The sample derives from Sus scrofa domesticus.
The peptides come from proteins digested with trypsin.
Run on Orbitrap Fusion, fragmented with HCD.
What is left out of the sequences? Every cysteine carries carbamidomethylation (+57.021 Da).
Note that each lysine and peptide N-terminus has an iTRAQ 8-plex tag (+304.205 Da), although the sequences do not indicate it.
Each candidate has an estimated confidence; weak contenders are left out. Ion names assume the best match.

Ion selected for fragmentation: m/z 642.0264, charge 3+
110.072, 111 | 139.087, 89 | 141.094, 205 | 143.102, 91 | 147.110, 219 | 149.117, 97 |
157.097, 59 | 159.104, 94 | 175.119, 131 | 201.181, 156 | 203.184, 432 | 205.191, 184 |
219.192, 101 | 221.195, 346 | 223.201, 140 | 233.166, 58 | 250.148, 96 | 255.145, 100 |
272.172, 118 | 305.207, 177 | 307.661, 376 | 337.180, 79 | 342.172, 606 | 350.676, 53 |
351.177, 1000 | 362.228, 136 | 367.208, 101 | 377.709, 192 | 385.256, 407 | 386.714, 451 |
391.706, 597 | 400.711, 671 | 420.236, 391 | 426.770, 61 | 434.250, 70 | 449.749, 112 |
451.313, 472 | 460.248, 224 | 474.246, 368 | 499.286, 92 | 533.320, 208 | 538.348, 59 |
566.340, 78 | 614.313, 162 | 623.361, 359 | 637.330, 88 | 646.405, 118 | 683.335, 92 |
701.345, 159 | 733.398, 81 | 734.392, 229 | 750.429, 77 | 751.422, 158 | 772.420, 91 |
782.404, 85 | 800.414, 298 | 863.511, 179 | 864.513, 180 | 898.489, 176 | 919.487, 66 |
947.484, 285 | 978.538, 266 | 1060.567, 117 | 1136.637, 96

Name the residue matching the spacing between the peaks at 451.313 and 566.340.
Delta = 115.027; match: aspartate (D) (residue mass 115.027).

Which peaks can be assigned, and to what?
351.177 (b4(2+)) | 400.711 (b5(2+)) | 342.172 (b4-H2O(2+)) | 391.706 (b5-H2O(2+)) | 451.313 (y1) | 307.661 (b3(2+)) | 474.246 (b6(2+)) | 623.361 (y3) | 800.414 (b5) | 947.484 (b6) | 734.392 (y4-NH3) | 864.513 (y5) | 614.313 (b3) | 701.345 (b4) | 751.422 (y4) | 362.228 (b1) | 1060.567 (b7) | 110.072 (immonium H) | 367.208 (y4-H2O(2+)) | 250.148 (b2(2+)) | 683.335 (b4-H2O) | 499.286 (b2) | 772.420 (a5) | 782.404 (b5-H2O) | 733.398 (y4-H2O) | 566.340 (y2) | 919.487 (a6)

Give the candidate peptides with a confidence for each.
* GHDSVFLIQGDK (confident, 99%)

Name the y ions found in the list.
y1, y2, y3, y4 and y5.

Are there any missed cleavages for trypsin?
Count: 0.